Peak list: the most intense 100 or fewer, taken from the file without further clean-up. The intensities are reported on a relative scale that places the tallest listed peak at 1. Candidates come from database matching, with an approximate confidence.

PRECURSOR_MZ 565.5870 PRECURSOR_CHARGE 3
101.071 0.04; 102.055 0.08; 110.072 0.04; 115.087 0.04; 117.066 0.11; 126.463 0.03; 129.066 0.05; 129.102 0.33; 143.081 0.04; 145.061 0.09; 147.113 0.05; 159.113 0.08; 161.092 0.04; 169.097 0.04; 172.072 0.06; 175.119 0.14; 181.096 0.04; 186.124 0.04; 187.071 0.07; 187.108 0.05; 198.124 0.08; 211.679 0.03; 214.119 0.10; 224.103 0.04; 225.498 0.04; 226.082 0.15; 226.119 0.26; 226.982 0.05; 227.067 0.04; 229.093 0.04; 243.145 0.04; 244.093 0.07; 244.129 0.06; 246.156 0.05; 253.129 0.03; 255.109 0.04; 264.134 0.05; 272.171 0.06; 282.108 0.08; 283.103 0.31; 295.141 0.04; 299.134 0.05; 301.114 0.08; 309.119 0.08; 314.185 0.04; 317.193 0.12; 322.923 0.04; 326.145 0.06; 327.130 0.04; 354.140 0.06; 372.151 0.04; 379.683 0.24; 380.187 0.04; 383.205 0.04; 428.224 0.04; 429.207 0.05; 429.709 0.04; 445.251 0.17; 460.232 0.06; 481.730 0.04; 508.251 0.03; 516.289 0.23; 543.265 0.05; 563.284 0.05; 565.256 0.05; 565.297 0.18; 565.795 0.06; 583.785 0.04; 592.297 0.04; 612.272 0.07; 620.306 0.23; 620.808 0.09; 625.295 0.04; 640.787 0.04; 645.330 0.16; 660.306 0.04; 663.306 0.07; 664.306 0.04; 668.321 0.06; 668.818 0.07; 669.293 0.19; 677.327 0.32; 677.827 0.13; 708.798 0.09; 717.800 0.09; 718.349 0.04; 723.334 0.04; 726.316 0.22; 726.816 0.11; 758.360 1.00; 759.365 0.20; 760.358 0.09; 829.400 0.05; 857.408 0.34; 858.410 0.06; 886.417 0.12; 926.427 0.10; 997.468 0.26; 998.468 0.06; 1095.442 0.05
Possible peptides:
1) GSVNGGKAS[Phospho]PDEAQAAR, confident
Calculated monoisotopic mass: 1693.7421 Da
Error: -1.7 ppm
Intensity explained: 44%
Bond coverage: 14 of 16
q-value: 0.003
Taxon: Homo sapiens
Precursor neutral mass: 1693.739 Da
Order not shown by the fragments: G1-S2, A8-S9
Fragment annotation:
- 175.119: y1
- 246.156: y2
- 317.193: y3
- 445.251: y4
- 516.289: y5
- 645.330: y6
- 760.358: y7
- 857.408: y8
- 429.207: y8^2+
- 1095.442: y10
- 612.272: y11^2+
- 640.787: y12^2+
- 669.293: y13^2+
- 726.316: y14^2+
- 145.061: b2
- 244.129: b3
- 428.224: y4-NH3
- 926.427: y9-H3PO4
- 997.468: y10-H3PO4
- 563.284: y11-H3PO4^2+
- 620.306: y13-H3PO4^2+
- 677.327: y14-H3PO4^2+
- 717.800: y14-NH3^2+
- 226.119: b3-H2O
- 117.066: a2
- 229.093: int(NGG)
- 243.145: int(GGK)
- 101.071: immonium Q
- 102.055: immonium E
- 429.709: y8^2+ 13C
- 620.808: y13-H3PO4^2+ 13C
- 677.827: y14-H3PO4^2+ 13C
- 726.816: y14^2+ 13C
- 858.410: y8 13C
- 998.468: y10-H3PO4 13C

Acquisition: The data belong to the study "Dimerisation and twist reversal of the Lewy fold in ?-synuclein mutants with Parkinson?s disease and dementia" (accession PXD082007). Taxon: Homo sapiens. The sample: material: brain; extract: sarkosyl-insoluble fraction; clinical group: Parkinson's disease; method: label-free LC-MS/MS, Q Exactive Plus. Cleavage enzyme: trypsin. Spectra were acquired by HCD fragmentation.